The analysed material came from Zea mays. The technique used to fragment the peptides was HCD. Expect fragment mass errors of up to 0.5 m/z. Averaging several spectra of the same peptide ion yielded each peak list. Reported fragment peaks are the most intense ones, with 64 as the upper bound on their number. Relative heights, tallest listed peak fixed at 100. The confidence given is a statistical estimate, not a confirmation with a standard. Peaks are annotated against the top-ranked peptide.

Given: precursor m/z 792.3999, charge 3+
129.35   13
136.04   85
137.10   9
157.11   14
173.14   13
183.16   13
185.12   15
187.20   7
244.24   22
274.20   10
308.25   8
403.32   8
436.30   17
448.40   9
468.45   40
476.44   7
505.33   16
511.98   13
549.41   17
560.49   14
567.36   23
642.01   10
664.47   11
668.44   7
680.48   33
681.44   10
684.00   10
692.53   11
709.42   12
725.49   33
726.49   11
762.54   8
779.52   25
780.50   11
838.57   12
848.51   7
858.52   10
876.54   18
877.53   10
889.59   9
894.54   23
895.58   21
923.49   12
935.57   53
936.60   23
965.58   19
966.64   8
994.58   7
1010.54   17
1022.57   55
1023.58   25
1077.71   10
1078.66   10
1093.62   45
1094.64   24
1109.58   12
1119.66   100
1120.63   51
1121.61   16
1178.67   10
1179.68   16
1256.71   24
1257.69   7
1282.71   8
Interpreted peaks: 244.24 y2 | 448.40 y4 | 505.33 y5 | 725.49 y7 | 838.57 y8 | 935.57 y9 | 468.45 y9(2+) | 1119.66 y11 | 560.49 y11(2+) | 1282.71 y12 | 642.01 y12(2+) | 848.51 y17(2+) | 308.25 b3 | 436.30 b4 | 567.36 b5 | 680.48 b6 | 779.52 b7 | 894.54 b8 | 965.58 b9 | 1093.62 b11 | 1256.71 b12 | 549.41 b5-H2O | 762.54 b7-NH3 | 876.54 b8-H2O | 994.58 a10 | 511.98 b10(2+) or y10(2+) | 1022.57 y10 or b10 | 136.04 imm. Y | 681.44 b6 M+1 | 726.49 y7 M+1 | 780.50 b7 M+1 | 936.60 y9 M+1 | 966.64 b9 M+1 | 1094.64 b11 M+1 | 1120.63 y11 M+1 | 1257.69 b12 M+1
Suggested sequence: AVHQMIVDAGAYPSPLGYGGFPK
Chance of being right: 99%
PTMs: none | Molecular formula: C110H163N27O30S | Monoisotopic mass: 2374.1780 Da | Share of listed intensity explained: 72% | Residues the ladder does not order: A1-H3, G10-A11, P13-S14, G17-Y18, G20-F21, P22-K23